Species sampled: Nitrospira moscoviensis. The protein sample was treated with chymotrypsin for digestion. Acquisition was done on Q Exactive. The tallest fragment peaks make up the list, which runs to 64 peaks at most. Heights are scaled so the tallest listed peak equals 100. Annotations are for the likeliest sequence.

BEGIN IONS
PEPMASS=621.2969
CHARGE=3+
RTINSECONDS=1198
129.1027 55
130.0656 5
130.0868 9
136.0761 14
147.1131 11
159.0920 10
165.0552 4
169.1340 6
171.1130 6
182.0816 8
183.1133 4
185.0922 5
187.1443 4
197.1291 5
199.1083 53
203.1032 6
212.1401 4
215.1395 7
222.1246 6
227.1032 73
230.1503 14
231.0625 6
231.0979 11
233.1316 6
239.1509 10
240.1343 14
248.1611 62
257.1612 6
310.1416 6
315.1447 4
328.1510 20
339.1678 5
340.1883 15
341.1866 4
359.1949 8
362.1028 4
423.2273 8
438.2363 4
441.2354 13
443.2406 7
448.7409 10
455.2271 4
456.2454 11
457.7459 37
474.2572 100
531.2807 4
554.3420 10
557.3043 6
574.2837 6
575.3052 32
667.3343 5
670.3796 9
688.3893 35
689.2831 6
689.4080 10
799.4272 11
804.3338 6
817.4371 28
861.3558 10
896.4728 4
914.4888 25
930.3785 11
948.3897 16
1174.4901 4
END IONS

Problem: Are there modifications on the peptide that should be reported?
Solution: No modifications to list.

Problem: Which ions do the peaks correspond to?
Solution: 474.2572 -> y4+, 227.1032 -> int PE, 248.1611 -> y2+, 129.1027 -> y1-H2O+, 199.1083 -> int TP, 457.7459 -> y8++, 688.3893 -> y6+, 575.3052 -> y5+, 817.4371 -> y7+, 914.4888 -> y8+, 328.1510 -> int TPE, 948.3897 -> b8+, 340.1883 -> int PEL, 240.1343 -> b2-NH3+, 230.1503 -> y2-H2O+, 441.2354 -> int PELT, 147.1131 -> y1+, 799.4272 -> y7-H2O+, 231.0979 -> int ET, 930.3785 -> b8-H2O+, 456.2454 -> y4-H2O+, 239.1509 -> b2-H2O+, 159.0920 -> imm. W, 861.3558 -> b7+, 448.7409 -> y8-H2O++, 670.3796 -> y6-H2O+, 130.0868 -> y1-NH3+, 359.1949 -> y3-H2O+, 215.1395 -> int LT, 443.2406 -> b3+, 574.2837 -> b4+, 257.1612 -> b2+, 222.1246 -> b3++, 310.1416 -> int TPE-H2O, 171.1130 -> int TP-CO, 203.1032 -> int ET-CO, 804.3338 -> b6+, 231.0625 -> int DD, 197.1291 -> int LT-H2O, 667.3343 -> int PELTPE, 185.0922 -> int SP, 315.1447 -> int QW, 1174.4901 -> b10+, 187.1443 -> int LT-CO, 362.1028 -> int MDD, 896.4728 -> y8-H2O+

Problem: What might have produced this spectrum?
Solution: KQWMDDGSPELTPETK (99%)

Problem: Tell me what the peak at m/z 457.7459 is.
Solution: m/z: 457.7459 | Ion: y8++ | Description: the last 8 residues (PELTPETK), charge 2+

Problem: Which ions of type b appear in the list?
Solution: b2, b3, b4, b6, b7, b8 and b10.

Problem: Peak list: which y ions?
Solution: y1, y2, y4, y5, y6, y7 and y8.